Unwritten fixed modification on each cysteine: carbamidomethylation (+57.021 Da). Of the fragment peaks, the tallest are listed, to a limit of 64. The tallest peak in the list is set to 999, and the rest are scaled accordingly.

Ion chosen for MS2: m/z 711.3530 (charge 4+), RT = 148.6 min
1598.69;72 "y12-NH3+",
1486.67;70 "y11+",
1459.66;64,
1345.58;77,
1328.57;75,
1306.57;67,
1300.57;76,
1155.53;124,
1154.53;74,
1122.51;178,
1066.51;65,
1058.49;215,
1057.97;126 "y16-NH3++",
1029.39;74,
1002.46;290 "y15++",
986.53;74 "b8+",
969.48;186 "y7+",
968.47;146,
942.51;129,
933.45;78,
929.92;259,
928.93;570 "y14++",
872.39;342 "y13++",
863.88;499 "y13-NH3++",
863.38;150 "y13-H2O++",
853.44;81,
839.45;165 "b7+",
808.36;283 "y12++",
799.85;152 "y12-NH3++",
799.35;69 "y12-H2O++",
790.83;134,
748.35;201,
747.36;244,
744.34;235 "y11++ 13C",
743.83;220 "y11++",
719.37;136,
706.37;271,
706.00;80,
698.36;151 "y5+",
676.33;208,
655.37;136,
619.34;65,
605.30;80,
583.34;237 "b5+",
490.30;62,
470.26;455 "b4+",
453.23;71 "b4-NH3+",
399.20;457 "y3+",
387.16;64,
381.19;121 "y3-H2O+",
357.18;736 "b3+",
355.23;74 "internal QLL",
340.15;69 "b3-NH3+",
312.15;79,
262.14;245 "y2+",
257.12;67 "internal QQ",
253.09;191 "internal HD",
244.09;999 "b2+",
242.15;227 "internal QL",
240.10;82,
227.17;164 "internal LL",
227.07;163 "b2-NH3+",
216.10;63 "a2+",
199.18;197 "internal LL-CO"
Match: DQLLLQQFLQECDELRDWLHDK (prob. 0.99)
Molecular formula: C125H192N34O40S; Calculated mass: 2841.3756 Da; Precursor mass error: +2.6 ppm; Explained intensity: 69%; Backbone bonds with an ion: 13 of 21; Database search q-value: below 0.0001; Neutral mass: 2841.383 Da

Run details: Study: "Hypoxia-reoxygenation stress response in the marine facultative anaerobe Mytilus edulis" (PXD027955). organism=Mytilus edulis. Sample details: material: digestive gland mitochondria; extract: phosphoprotein enrichment; treatment: hypoxia-reoxygenation (10 min anoxia, 15 min reoxygenation). Proteins were cut into peptides with trypsin. Tandem mass spectra were obtained on Q Exactive.